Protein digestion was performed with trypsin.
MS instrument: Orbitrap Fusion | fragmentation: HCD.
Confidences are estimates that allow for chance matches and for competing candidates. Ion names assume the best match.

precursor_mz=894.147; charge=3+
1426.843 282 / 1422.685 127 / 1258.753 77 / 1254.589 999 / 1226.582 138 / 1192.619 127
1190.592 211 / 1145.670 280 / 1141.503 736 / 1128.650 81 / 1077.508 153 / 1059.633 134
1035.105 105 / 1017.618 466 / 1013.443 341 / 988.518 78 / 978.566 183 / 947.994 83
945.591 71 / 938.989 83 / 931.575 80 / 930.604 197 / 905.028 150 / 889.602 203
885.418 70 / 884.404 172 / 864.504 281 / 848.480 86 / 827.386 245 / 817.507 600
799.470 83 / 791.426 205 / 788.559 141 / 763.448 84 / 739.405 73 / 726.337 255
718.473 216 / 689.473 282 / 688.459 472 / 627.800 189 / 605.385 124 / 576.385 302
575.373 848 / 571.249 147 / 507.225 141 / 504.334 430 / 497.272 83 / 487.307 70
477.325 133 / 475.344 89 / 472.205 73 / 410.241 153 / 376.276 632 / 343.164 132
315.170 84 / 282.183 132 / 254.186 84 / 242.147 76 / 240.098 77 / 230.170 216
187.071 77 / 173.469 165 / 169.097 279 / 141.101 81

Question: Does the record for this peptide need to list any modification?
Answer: Yes; a TMT 6/10/11-plex tag on the N-terminus, oxidation on M2 and a TMT 6/10/11-plex tag on K20.

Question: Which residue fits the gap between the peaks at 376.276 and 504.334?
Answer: Spacing 128.058 -> glutamine (Q), residue mass 128.059.

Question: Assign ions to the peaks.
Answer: [(376.276, "y1"), (504.334, "y2"), (575.373, "y3"), (688.459, "y4"), (817.507, "y5"), (1017.618, "y7"), (1145.670, "y8"), (1258.753, "y9"), (1426.843, "y11"), (726.337, "b4"), (827.386, "b5"), (884.404, "b6"), (1013.443, "b7"), (1141.503, "b8"), (1254.589, "b9"), (1422.685, "b11"), (487.307, "y2-NH3"), (1128.650, "y8-NH3"), (1077.508, "b8-CH4SO"), (1190.592, "b9-CH4SO"), (141.101, "int PA-CO"), (169.097, "int PA"), (187.071, "int GE"), (282.183, "int LPA"), (410.241, "int QLPA"), (497.272, "int PAIQS"), (230.170, "intact tag")]

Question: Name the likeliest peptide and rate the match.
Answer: [TMT6plex]-YM[Oxidation]GETGEQLPAIQSLEIAQK[TMT6plex], almost certain, 99%

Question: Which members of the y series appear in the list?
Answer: y1, y2, y3, y4, y5, y7, y8, y9 and y11.

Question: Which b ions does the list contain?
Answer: b4, b5, b6, b7, b8, b9 and b11.

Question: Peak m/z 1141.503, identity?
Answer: It is b8 at m/z 1141.503: the first 8 residues (YMGETGEQ), charge 1+.